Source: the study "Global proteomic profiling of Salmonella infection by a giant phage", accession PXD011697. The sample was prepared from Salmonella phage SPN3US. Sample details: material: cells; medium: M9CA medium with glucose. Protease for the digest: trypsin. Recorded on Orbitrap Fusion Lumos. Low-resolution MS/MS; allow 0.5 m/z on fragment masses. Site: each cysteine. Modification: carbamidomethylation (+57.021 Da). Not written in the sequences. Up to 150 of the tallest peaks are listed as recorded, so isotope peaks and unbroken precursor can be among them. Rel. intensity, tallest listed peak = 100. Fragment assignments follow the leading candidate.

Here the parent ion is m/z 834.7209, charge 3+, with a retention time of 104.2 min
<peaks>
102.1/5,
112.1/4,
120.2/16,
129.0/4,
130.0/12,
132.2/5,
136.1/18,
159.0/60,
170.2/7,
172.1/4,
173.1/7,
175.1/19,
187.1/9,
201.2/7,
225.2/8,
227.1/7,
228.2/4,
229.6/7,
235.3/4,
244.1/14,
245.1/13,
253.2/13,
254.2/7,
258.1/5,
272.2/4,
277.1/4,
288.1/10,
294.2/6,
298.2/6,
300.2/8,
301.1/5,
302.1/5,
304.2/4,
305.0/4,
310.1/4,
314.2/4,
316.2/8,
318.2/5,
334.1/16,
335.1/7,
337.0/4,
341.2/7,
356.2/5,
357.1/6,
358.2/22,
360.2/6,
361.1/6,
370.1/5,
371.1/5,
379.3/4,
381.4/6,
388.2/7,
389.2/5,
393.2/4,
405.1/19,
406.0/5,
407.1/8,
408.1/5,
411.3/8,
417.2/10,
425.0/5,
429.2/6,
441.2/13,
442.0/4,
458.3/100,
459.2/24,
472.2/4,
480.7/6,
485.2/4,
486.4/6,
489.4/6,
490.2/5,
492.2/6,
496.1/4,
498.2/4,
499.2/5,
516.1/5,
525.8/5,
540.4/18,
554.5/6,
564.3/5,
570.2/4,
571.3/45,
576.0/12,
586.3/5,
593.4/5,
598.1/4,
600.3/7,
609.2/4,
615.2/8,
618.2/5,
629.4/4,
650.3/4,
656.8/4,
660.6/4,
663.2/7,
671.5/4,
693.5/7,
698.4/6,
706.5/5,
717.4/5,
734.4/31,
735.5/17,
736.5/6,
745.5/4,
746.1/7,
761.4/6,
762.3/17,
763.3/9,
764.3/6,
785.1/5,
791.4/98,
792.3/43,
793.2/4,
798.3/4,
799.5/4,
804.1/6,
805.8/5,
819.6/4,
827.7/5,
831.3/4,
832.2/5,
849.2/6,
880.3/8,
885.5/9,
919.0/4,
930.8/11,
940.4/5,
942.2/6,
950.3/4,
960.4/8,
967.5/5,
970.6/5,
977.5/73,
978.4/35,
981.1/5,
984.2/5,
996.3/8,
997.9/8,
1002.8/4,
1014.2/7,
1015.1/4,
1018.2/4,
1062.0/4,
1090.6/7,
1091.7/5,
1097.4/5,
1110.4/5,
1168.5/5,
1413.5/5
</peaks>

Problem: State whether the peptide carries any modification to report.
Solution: Yes: oxidation on M2 and oxidation on M6.

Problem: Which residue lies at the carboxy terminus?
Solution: Arginine (R)

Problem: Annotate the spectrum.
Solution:
175.1  y1
304.2  y2
361.1  y3
458.3  y4
571.3  y5
734.4  y6
791.4  y7
977.5  y8
1090.6  y9
334.1  b2
405.1  b3
762.3  b6
1168.5  b10
441.2  y4-NH3
316.2  b2-H2O
831.3  b7-H2O
576.0  b10-H2O^2
120.2  imm(F)
136.1  imm(Y)
159.0  imm(W)
406.0  b3+i
459.2  y4+i
735.5  y6+i
792.3  y7+i
978.4  y8+i
1091.7  y9+i

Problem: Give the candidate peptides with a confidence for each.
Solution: WM[+15.9949]APIM[+15.9949]SFTADEIWGYLPGER
Match probability: 0.99
Lower-ranked matches: nothing close